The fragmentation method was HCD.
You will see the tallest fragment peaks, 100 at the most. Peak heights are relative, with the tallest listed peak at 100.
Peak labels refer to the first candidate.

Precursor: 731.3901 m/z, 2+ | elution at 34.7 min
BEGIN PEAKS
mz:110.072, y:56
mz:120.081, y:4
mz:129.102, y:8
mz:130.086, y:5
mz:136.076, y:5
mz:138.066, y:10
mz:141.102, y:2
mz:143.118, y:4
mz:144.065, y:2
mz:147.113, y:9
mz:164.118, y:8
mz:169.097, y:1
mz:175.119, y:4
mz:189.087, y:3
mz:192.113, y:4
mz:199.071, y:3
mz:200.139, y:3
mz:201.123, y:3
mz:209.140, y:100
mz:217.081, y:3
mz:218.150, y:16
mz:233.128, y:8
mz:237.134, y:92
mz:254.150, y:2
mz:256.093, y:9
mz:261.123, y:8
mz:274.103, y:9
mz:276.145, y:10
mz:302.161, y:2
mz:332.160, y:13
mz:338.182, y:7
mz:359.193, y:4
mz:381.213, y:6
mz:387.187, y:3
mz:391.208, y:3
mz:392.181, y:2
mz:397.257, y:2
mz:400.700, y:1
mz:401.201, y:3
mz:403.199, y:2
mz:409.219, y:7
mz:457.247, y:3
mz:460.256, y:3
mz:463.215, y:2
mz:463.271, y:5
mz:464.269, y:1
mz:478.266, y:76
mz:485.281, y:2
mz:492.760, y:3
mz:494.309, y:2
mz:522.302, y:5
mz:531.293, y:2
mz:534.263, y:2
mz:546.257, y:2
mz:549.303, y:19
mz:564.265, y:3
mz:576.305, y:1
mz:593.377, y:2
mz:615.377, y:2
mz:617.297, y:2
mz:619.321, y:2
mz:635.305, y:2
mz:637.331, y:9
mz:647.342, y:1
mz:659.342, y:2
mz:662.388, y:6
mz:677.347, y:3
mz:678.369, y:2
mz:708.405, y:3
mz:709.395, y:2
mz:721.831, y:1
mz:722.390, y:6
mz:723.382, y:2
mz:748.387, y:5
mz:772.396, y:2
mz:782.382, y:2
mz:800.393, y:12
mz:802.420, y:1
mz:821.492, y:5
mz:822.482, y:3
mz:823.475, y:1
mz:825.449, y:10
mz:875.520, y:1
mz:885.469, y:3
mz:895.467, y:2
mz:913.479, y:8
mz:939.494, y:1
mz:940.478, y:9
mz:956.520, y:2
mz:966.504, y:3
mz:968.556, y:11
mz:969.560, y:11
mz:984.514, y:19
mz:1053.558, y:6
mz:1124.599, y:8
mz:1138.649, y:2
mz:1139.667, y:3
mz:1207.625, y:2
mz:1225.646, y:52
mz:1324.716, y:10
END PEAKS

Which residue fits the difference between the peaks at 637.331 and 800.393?
The separation is 163.062, consistent with tyrosine (Y) at residue mass 163.063.

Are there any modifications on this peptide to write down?
No reportable modification.

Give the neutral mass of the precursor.
From (m/z − 1.00728) × 2 we get 1460.766 Da.

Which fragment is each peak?
y1 (147.113); y2 (218.150); y3 (381.213); y4 (478.266); y5 (549.303); y6 (662.388); y7 (825.449); y8 (940.478); y9 (1053.558); y10 (1124.599); y11 (1225.646); y12 (1324.716); b2 (237.134); b3 (338.182); b4 (409.219); b5 (522.302); b6 (637.331); b7 (800.393); b7++ (400.700); b8 (913.479); b8++ (457.247); b9 (984.514); b9++ (492.760); y1-H2O (129.102); y1-NH3 (130.086); y2-H2O (200.139); y2-NH3 (201.123); y4-H2O (460.256); y11-H2O (1207.625); b4-H2O (391.208); b6-H2O (619.321); b7-H2O (782.382); b8-H2O (895.467); b9-H2O (966.504); a2 (209.140); a5 (494.309); a7 (772.396); a9 (956.520); precursor-H2O++ (722.390); int(AP-CO) (141.102); int(AP) (169.097); int(PY-CO) (233.128); int(PY) (261.123); int(APY) (332.160); int(LDY) (392.181); int(TALD) (401.201); int(APYA) (403.199); int(ALDY) (463.215); immonium H (110.072); immonium Y (136.076)

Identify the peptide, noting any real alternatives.
HVTALDYLAPYAK, 99%

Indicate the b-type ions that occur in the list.
b2, b3, b4, b5, b6, b7, b8 and b9.

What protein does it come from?
60S ribosome subunit biogenesis protein NIP7 homolog (NIP7, Q9Y221), residues 82 to 94.

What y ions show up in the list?
y1, y2, y3, y4, y5, y6, y7, y8, y9, y10, y11 and y12.